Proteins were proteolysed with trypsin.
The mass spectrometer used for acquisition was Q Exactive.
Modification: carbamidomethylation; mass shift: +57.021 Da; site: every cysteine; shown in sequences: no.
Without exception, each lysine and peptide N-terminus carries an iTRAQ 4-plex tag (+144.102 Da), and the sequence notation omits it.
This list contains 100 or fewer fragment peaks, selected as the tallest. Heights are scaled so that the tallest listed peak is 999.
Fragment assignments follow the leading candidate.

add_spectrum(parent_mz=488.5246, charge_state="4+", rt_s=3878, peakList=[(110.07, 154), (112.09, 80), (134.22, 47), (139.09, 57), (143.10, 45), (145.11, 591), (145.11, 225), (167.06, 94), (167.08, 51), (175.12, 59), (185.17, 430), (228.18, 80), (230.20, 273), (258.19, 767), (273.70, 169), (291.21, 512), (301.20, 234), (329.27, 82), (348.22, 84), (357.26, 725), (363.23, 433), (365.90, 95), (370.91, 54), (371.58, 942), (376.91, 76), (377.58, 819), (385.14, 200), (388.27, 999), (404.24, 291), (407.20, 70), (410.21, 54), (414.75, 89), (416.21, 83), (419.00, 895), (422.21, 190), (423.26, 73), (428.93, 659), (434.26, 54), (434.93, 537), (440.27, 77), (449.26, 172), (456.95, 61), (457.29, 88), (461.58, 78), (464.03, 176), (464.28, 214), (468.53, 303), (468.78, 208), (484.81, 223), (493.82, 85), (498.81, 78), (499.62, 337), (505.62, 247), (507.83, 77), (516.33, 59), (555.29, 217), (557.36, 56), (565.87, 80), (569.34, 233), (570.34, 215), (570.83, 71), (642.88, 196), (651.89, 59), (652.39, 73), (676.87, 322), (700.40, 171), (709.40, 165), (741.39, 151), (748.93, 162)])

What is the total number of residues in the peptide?
13 amino acid residues.

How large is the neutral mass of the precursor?
Applying (m/z − 1.00728) × 4 yields 1950.069 Da.

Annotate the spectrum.
* 112.09 = immonium R-NH3
* 145.11 = tag ion
* 230.20 = a1
* 258.19 = b1
* 291.21 = y1
* 329.27 = a2
* 357.26 = b2
* 385.14 = PDGD internal
* 388.27 = y2
* 404.24 = y7+++
* 457.29 = y3-H3PO4
* 461.58 = y9+++
* 464.03 = prec-H3PO4++++
* 464.28 = prec-H3PO4++++ 13C
* 569.34 = b4
* 642.88 = y9-H3PO4++
* 700.40 = y10-H3PO4++
* 741.39 = b6
* 748.93 = y11-H3PO4++

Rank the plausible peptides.
LVPDGDVKQRS[Phospho]PK
Reliability: very high, 99%

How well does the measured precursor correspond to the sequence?
Against the calculated m/z of 488.5239, the error is +1.4 ppm.

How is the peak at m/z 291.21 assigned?
Peak m/z 291.21 -> y1: the last residue (K), charge 1+.

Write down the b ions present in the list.
b1, b2, b4 and b6.